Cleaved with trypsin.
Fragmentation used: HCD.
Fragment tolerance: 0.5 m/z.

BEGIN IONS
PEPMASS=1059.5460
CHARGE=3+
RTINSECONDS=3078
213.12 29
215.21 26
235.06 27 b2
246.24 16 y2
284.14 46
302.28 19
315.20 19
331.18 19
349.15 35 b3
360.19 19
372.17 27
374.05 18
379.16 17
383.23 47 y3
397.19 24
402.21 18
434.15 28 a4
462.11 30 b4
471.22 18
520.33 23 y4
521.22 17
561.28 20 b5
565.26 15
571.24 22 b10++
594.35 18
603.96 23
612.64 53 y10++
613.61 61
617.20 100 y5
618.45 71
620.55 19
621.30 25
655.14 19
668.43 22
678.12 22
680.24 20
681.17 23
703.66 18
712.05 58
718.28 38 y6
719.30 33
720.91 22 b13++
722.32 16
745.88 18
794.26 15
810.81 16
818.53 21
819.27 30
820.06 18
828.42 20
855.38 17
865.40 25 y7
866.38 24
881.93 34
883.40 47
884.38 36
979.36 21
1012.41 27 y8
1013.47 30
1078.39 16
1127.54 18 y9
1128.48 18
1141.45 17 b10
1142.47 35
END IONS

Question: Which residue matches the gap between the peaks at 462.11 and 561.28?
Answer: With a residue mass of 99.07, valine (V) matches the gap of 99.17.

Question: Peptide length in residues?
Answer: 28 residues long.

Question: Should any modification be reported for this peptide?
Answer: No reportable modification.

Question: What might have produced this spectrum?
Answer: FSNLVAQHEDVISLTIGQPDFFTPHHVK (high, 99%)